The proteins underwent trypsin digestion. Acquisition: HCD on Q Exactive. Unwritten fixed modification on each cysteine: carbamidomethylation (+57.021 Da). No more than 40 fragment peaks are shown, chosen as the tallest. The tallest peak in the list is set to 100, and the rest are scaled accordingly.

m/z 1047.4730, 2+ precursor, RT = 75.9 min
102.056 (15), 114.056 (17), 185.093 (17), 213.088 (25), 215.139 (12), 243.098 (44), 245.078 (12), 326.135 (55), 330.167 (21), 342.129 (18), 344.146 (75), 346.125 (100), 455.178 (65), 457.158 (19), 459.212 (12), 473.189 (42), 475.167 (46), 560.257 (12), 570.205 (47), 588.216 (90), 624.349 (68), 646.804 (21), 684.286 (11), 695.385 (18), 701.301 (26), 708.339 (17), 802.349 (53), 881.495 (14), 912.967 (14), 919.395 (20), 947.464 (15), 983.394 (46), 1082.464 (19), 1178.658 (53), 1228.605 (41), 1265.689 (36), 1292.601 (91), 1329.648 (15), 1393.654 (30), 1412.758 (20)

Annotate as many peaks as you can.
102.056 (imm E); 114.056 (b1); 215.139 (int(IT)); 243.098 (b2); 245.078 (int(ED)); 326.135 (b3-H2O); 330.167 (int(DIT)); 344.146 (b3); 346.125 (int(TED)); 455.178 (b4-H2O); 459.212 (int(TEDI)); 473.189 (b4); 475.167 (int(ETED)); 570.205 (b5-H2O); 588.216 (b5); 646.804 (y12++); 701.301 (b6); 708.339 (y7); 802.349 (b7); 919.395 (y9-CH4SO); 983.394 (y9); 1082.464 (y10); 1228.605 (y12-CH4SO); 1292.601 (y12); 1329.648 (y13-CH4SO); 1393.654 (y13)

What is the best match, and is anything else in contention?
1. (+42.01)-AETEDITPLVCDNGSGM(+15.99)VK, probability 0.99

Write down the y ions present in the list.
y7, y9, y10, y12 and y13.

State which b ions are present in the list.
b1, b2, b3, b4, b5, b6 and b7.

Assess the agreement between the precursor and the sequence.
The deviation from the calculated m/z of 1047.4719 is +1.0 ppm.

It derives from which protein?
Actin (AXG93_4905s1380, A0A176VHK6), residues 28 to 46 (not unique: other genes encoding it, 1).